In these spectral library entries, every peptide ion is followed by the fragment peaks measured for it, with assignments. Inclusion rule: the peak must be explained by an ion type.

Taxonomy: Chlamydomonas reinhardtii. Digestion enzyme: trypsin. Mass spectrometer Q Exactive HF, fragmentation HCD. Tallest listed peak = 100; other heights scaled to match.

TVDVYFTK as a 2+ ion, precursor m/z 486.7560
120.081(4.7) <immonium F>,129.102(10.9) <y(1)-H2O>,130.087(2.8) <y(1)-NH3>,
136.076(15.6) <immonium Y>,147.113(8.8) <y(1)>,173.129(100.0) <a(2)>,
187.108(4.7) <int VD-CO>,201.123(12.7) <b(2)>,215.103(8.2) <int VD>,
230.150(3.7) <y(2)-H2O>,248.161(12.5) <y(2)>,249.123(1.9) <int FT>,
283.143(2.9) <int YF-CO>,311.139(2.9) <int YF>,316.150(4.3) <b(3)>,
377.219(1.7) <y(3)-H2O>,378.166(12.2) <int DVY>,395.229(11.5) <y(3)>,
412.189(2.3) <int YFT>,525.233(1.5) <int DVYF>,558.292(7.8) <y(4)>,
657.362(4.4) <y(5)>,754.376(1.5) <y(6)-H2O>,772.387(17.2) <y(6)>
Estimated confidence: 0.99

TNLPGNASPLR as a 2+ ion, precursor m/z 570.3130
172.071(6.8) <int GN>,175.119(12.9) <y(1)>,188.103(6.6) <a(2)>,
199.071(4.3) <b(2)-NH3>,200.139(4.7) <int NL-CO>,216.098(100.0) <b(2)>,
228.134(10.9) <int NL>,269.124(5.0) <int PGN>,325.186(3.8) <int NLP>,
329.182(5.7) <b(3)>,368.230(4.1) <y(3)-NH3>,385.255(4.8) <y(3)>,
406.225(19.1) <y(8)^2>,472.288(7.6) <y(4)>,543.325(4.8) <y(5)>,
657.365(4.9) <y(6)>,714.390(13.3) <y(7)>,811.441(90.2) <y(8)>
Estimated confidence: 0.99

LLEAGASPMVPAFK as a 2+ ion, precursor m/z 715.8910
102.055(2.9) <immonium E>,120.081(3.2) <immonium F>,129.102(3.8) <y(1)-H2O>,
147.113(5.4) <y(1)>,169.097(8.0) <int PA>,173.092(4.6) <int EA-CO>,
183.076(4.4) <int EA-H2O>,199.181(69.5) <a(2)>,201.087(4.4) <int EA>,
215.139(4.1) <int LE-CO>,227.175(48.2) <b(2)>,229.101(7.3) <int PM>,
243.134(9.5) <int LE>,258.108(3.4) <int EAG>,276.170(3.2) <y(2)-H2O>,
294.181(14.7) <y(2)>,314.170(5.8) <int LEA>,316.132(3.1) <int SPM>,
316.166(7.4) <int PAF>,328.169(8.0) <int PMV>,356.218(13.3) <b(3)>,
365.218(3.7) <y(3)>,395.221(4.7) <y(7)^2>,444.260(3.3) <y(4)-H2O>,
462.271(100.0) <y(4)>,561.340(7.7) <y(5)>,789.432(24.2) <y(7)>,
876.465(11.4) <y(8)>,947.497(4.0) <y(9)>,1004.523(12.0) <y(10)>,
1075.561(8.8) <y(11)>,1204.610(5.2) <y(12)>
Estimated confidence: 0.99

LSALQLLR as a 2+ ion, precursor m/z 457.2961
101.071(9.8) <immonium Q>,173.129(60.4) <a(2)>,175.119(53.8) <y(1)>,
183.113(44.5) <b(2)-H2O>,201.124(32.9) <b(2)>,242.150(16.0) <int LQ>,
254.150(35.8) <b(3)-H2O>,272.160(10.5) <b(3)>,288.203(16.2) <y(2)>,
401.287(28.0) <y(3)>,529.345(49.5) <y(4)>,642.432(36.5) <y(5)>,
713.468(86.7) <y(6)>,800.498(100.0) <y(7)>
Estimated confidence: 0.99